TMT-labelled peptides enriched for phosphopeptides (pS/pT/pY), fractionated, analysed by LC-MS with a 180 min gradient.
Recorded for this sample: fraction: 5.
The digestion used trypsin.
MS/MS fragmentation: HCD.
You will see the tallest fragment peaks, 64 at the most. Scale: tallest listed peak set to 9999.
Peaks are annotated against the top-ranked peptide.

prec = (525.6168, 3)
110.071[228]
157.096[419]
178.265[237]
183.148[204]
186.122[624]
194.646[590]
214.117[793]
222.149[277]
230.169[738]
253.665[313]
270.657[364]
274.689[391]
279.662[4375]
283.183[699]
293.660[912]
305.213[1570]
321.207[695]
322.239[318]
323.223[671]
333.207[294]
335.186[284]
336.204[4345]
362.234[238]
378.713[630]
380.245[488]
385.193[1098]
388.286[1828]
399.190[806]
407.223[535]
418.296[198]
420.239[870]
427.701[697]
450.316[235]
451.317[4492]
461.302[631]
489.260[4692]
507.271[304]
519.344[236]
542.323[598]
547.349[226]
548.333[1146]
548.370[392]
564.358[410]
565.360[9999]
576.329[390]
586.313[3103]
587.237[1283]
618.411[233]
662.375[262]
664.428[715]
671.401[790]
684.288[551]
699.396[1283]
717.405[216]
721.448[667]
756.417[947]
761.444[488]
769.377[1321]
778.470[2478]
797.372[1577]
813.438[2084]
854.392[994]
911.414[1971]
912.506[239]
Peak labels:
ion	m/z
internal-GV	157.10
internal-VN-CO	186.12
internal-VN	214.12
y2++	283.18
intact tag	305.21
b1	420.24
y1	451.32
b2-H3PO4	489.26
y2-H2O	547.35
y2-NH3	548.33
y2	565.36
b3-H3PO4	586.31
b2	587.24
y3	664.43
b3	684.29
b4-H3PO4	699.40
y4	721.45
b5-H3PO4	756.42
y5-NH3	761.44
a4	769.38
y5	778.47
b4	797.37
b6-H3PO4	813.44
b5	854.39
b6	911.41
b7-H3PO4	912.51
Candidate: [TMTpro]-DS[Phospho]PLGGVNK[TMTpro]
Confidence: very strong, 99%
Alternatives: -
Formula: C53[13C]14H114N13[15N]4O23P
Share of listed intensity explained: 63%
Bonds covered: 8 of 8
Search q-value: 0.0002
Neutral mass: 1573.829 Da
Stretches of unproven order: none